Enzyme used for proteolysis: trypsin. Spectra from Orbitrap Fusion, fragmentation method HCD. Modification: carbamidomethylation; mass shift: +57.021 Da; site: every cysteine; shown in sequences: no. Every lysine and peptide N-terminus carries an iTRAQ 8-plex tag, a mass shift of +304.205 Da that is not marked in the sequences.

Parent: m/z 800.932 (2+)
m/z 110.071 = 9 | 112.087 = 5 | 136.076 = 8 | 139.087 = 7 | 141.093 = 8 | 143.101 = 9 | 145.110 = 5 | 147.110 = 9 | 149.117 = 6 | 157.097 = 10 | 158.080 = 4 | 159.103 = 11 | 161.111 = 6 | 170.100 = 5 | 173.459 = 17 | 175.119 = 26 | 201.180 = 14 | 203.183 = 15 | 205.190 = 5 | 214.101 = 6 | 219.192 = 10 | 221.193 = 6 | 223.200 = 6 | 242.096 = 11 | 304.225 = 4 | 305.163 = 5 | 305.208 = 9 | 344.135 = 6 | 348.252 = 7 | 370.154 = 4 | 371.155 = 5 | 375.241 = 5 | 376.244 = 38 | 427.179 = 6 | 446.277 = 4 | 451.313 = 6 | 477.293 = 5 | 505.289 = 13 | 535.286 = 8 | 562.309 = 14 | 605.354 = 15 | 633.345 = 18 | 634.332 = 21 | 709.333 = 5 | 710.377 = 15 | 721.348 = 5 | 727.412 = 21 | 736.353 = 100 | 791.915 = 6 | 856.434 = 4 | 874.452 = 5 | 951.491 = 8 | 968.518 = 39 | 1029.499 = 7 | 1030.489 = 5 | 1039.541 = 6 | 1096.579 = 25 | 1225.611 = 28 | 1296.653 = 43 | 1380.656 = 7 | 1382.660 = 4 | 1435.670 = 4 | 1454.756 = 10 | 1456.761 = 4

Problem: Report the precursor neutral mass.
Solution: 1599.849 Da, the result of (m/z minus 1.00728) times 2.

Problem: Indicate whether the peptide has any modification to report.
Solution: None.

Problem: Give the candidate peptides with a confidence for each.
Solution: AEGAPGSPPSIGTR
ID confidence: 99%

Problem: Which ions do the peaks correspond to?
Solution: immonium R-NH3 112.087, y1 175.119, a1 348.252, b1 376.244, y4 446.277, a2 477.293, b2 505.289, b3 562.309, a4 605.354, b4 633.345, y7-NH3 710.377, y7 727.412, precursor-H2O++ 791.915, b7-H2O 856.434, b7 874.452, y10-NH3 951.491, y10 968.518, y11 1039.541, y12 1096.579, y13 1225.611

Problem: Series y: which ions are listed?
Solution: y1, y4, y7, y10, y11, y12 and y13.

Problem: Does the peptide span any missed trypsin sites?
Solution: Zero missed sites.

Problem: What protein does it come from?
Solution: Obscurin (OBSCN, A0A8W4FKS7), residues 230 to 243 (other genes whose proteins hold it: 1).

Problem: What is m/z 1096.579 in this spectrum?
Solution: It is y12 at m/z 1096.579: the last 12 residues (GAPGSPPSIGTR), charge 1+.